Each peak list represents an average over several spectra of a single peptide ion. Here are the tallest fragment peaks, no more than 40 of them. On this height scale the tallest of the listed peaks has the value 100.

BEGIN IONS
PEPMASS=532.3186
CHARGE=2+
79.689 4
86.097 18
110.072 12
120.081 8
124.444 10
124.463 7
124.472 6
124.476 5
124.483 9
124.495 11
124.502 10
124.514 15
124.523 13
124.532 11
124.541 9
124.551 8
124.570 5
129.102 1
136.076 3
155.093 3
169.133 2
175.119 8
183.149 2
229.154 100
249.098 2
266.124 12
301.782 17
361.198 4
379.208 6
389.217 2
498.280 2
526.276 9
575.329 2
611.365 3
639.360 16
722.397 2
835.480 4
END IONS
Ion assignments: y2 (229.154) | Imm-L/I (86.097) | b5 (639.360) | b2 (266.124) | Imm-H (110.072) | b4 (526.276) | Imm-F (120.081) | b3 (379.208) | b3-H2O (361.198) | b7 (835.480) | a5 (611.365) | internal QLF (389.217) | b2-NH3 (249.098) | a4 (498.280)
Likeliest peptide: HQLFLPVPL
Match probability: 99%
Calculated monoisotopic mass: 1062.6226 Da | Intensity explained: 55% | Stretches of unproven order: H1-Q2, P6-V7, P8-L9

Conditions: Material from Escherichia coli was analysed. MS2 fragmentation method: HCD.